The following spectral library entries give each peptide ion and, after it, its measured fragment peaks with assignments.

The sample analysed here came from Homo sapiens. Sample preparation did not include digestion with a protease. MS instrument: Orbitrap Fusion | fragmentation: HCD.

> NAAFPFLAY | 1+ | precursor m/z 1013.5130
84.0811[5.06]
86.0966[14.25] (imm(L/I))
87.9579[3.02]
90.1240[3.03]
110.0719[7.01]
120.0811[25.83] (imm(F))
126.6226[3.18]
129.1028[13.43]
135.0541[7.19]
136.0760[14.09] (imm(Y))
158.0937[6.23] (a2)
169.0615[5.83]
182.0813[6.57] (y1)
185.1293[10.69]
186.0877[56.54] (b2)
198.0885[5.46]
212.1023[3.70]
217.1341[64.79]
226.1542[3.31]
229.1303[12.89] (a3)
233.1652[7.10]
240.0976[7.32]
245.1292[100.00]
246.4015[3.42]
253.1188[3.59] (y2)
257.1253[69.14] (b3)
261.1595[5.27]
262.1580[3.52]
283.1422[6.50]
316.1663[9.44] (internal AFP)
325.1868[9.35]
330.2183[3.14]
332.1973[4.77] (internal FLA)
358.2137[80.57] (internal PFL)
359.1718[13.16]
366.2041[5.31] (y3)
376.2014[3.41] (a4)
392.1972[11.34] (internal FPF)
401.2555[11.33]
404.1934[8.97] (b4)
429.2526[41.77] (internal PFLA)
430.2063[3.14]
463.2365[4.27] (internal AFPF)
472.2581[8.00]
477.2868[7.44]
484.2201[3.88] (b5-NH3)
500.2868[3.21]
505.2813[7.10] (internal FPFL)
526.2708[3.88]
543.2910[6.46]
548.3298[5.49]
576.3233[3.54]
610.3279[29.10] (y5)
614.3355[8.66]
685.3566[3.34]
716.3721[4.78]
730.7348[3.66]
757.3901[6.30] (y6)
937.5751[2.98]
Confidence: very high